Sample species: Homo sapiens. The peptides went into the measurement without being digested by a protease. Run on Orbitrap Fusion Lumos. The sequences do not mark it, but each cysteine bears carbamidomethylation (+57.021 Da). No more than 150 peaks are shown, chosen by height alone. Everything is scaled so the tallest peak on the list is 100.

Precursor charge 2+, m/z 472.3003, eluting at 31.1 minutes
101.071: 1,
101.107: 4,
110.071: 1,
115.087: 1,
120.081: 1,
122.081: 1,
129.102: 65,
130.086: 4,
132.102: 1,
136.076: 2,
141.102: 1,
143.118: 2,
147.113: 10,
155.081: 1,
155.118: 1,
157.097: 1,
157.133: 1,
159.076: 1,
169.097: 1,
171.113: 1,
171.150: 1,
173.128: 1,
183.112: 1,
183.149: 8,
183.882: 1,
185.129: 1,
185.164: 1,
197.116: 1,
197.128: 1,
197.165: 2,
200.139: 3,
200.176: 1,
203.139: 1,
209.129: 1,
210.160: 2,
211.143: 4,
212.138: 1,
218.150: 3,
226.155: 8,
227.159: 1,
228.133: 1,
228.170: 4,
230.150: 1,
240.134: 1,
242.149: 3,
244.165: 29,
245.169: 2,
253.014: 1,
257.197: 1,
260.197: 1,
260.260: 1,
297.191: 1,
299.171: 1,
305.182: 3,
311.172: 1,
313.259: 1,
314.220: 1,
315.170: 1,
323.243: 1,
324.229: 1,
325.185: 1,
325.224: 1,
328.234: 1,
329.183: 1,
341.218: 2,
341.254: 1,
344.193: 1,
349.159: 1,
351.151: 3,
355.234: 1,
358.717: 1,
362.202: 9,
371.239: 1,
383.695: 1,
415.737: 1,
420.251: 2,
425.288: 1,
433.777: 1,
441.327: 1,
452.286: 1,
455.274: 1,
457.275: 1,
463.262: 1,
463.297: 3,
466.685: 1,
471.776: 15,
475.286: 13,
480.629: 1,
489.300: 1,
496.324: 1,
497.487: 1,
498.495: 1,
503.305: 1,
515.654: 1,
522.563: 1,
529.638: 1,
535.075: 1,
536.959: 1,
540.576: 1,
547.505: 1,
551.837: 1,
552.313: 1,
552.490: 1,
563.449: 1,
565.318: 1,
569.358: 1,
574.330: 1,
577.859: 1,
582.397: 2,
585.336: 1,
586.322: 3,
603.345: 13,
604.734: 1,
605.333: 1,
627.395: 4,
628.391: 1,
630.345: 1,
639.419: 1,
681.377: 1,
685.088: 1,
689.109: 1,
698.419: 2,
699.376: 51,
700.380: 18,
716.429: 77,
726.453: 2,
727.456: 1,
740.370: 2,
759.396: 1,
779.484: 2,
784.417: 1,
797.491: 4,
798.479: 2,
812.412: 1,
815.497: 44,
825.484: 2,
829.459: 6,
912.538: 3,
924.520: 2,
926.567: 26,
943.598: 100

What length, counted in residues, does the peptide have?
9 amino acid residues.

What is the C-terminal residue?
K = lysine.

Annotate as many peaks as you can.
y1 = 147.113, y2 = 218.150, y3 = 305.182, y4 = 362.202, y5 = 475.286, y6 = 603.345, y7 = 716.429, y7^2+ = 358.717, y8 = 815.497, b2 = 228.170, b3 = 341.254, b5 = 582.397, b6 = 639.419, b7 = 726.453, b8 = 797.491, y1-H2O = 129.102, y1-NH3 = 130.086, y2-H2O = 200.139, y4-H2O = 344.193, y5-H2O = 457.275, y6-H2O = 585.336, y6-NH3 = 586.322, y7-H2O = 698.419, y8-NH3 = 798.479, b2-H2O = 210.160, b2-NH3 = 211.143, b3-H2O = 323.243, b3-NH3 = 324.229, b4-NH3 = 452.286, b4-H2O^2+ = 226.155, a1 = 101.107, a2 = 200.176, a3 = 313.259, p-H2O^2+ = 463.297, p = 943.598, QIG internal = 299.171, IGSA internal = 329.183, VLQ internal = 341.218, LQI internal = 355.234, immonium Q = 101.071, b7 isotope = 727.456

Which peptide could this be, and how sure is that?
KVLQIGSAK
Match confidence: 99%